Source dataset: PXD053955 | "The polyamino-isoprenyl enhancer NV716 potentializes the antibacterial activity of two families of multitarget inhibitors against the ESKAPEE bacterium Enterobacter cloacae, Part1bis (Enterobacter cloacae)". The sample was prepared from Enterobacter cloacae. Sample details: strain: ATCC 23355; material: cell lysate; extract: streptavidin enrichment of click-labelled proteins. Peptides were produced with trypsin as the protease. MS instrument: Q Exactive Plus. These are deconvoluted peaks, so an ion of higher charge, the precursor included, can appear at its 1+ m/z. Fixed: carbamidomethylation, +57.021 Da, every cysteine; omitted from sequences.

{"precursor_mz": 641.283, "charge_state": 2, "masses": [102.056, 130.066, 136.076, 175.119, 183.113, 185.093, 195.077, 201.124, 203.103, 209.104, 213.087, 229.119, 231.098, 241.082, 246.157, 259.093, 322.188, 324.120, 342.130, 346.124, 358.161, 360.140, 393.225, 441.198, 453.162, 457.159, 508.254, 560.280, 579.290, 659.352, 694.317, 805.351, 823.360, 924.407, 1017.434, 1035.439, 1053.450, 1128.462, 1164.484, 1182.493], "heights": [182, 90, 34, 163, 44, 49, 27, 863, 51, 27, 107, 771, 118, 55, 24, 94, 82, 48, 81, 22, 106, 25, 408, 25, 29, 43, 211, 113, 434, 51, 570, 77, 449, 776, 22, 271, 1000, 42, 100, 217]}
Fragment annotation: y9 (1053.450), a2 (201.124), y8 (924.407), b2 (229.119), y6 (694.317), y7 (823.360), y5 (579.290), y3 (393.225), y9-H2O (1035.439), y10 (1182.493), y4 (508.254), Imm-E (102.056), y1 (175.119), internal ET (231.098), internal ET-H2O (213.087), b3 (358.161), y10-H2O (1164.484), internal EE (259.093), y2 (322.188), internal EET-H2O (342.130), y7-H2O (805.351), internal EE-H2O (241.082), internal ET-CO (203.103), internal EET (360.140), b4-H2O (441.198), internal TED (346.124)
Top hit: VEETEDADAFR
Match confidence: confident, 99%
Calculated monoisotopic mass: 1280.5521 Da; Explained intensity: 92%; Cleavages seen: 10 of 10; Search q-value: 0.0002; Precursor neutral mass: 1280.551 Da